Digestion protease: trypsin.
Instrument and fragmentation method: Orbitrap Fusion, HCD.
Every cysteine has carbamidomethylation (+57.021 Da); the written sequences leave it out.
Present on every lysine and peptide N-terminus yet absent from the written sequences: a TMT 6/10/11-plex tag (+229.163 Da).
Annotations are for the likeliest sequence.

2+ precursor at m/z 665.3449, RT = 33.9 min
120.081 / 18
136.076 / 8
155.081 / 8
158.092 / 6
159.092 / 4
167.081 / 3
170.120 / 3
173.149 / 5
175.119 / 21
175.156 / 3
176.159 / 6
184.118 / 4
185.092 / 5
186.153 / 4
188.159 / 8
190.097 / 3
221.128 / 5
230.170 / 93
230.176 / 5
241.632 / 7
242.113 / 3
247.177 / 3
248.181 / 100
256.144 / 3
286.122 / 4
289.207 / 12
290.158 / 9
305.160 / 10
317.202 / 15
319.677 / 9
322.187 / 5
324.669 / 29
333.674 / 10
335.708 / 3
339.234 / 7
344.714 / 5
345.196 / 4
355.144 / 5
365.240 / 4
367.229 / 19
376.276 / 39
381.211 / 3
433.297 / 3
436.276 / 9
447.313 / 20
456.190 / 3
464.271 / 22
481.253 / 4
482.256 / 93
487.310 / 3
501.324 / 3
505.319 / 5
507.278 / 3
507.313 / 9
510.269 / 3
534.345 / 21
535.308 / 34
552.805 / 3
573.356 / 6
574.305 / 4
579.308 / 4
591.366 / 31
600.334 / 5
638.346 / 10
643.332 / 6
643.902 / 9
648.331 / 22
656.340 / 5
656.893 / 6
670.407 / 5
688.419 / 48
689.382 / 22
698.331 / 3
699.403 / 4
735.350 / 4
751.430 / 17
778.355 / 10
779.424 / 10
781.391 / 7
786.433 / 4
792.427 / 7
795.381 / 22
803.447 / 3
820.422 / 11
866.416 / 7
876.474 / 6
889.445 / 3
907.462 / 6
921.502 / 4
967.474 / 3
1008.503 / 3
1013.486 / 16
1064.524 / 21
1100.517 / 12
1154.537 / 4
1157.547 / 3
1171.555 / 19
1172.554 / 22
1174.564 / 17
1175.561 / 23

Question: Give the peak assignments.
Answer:
tag ion 230.170
b3 535.308
b5 689.382
b2 464.271
y7 795.381
y1 175.119
Imm-F 120.081
y9 1013.486
b1 317.202
a1 289.207
b6 820.422
y2-NH3 305.160
y7-NH3 778.355
a3 507.313
a2 436.276
y8 866.416
a6 792.427
b7 907.462
y1-NH3 158.092
precursor-H2O++ 656.340
y2 322.187
int. PGM 286.122
b7-H2O 889.445
b8 1008.503
y6 698.331
y4 510.269

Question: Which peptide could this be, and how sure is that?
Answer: SFAPGMSTFR
Posterior probability: 0.99
Next best: none close

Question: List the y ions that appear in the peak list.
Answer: y1, y2, y4, y6, y7, y8 and y9.

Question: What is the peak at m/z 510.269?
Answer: You are looking at y4 at m/z 510.269, which corresponds to the last 4 residues (STFR), charge 1+.

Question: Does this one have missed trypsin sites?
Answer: There are none.